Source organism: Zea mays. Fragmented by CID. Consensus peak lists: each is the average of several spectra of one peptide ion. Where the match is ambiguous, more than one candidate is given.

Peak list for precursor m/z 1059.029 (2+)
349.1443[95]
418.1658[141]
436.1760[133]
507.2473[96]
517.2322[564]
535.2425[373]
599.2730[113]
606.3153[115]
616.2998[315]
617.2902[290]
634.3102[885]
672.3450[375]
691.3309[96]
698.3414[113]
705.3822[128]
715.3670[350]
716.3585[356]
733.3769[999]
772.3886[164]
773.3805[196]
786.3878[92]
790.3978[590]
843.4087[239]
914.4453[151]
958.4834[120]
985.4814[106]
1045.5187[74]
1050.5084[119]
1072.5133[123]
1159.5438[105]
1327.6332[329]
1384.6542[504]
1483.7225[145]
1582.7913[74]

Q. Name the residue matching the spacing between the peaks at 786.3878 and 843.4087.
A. Gap of 57.0209 observed, consistent with residue mass 57.0215 for glycine (G).

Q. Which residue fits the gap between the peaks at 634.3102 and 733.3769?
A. They sit 99.0667 apart, and that matches valine (V) (residue mass 99.0684).

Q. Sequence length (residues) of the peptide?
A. Residue count: 22.

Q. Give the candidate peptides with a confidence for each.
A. SNFSVVVGPASSAAGNPDEIAK 99%

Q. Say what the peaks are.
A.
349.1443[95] b3
418.1658[141] b4-H2O
436.1760[133] b4
507.2473[96] a5
517.2322[564] b5-H2O
535.2425[373] b5
599.2730[113] n/a
606.3153[115] a6
616.2998[315] b6-H2O
617.2902[290] b6-NH3
634.3102[885] b6
672.3450[375] y6
691.3309[96] n/a
698.3414[113] n/a
705.3822[128] a7
715.3670[350] b7-H2O
716.3585[356] b7-NH3
733.3769[999] b7
772.3886[164] b8-H2O
773.3805[196] n/a
786.3878[92] y7
790.3978[590] b8
843.4087[239] y8
914.4453[151] y9
958.4834[120] b10
985.4814[106] y10
1045.5187[74] b11
1050.5084[119] parent-NH3²⁺
1072.5133[123] y11
1159.5438[105] y12
1327.6332[329] y14
1384.6542[504] y15
1483.7225[145] y16
1582.7913[74] y17

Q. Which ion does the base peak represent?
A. The peak at m/z 733.3769 is assigned to b7, which represents the first 7 residues (SNFSVVV), charge 1+.

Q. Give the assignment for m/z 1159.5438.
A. That's y12 at m/z 1159.5438, in other words the last 12 residues (SSAAGNPDEIAK), charge 1+.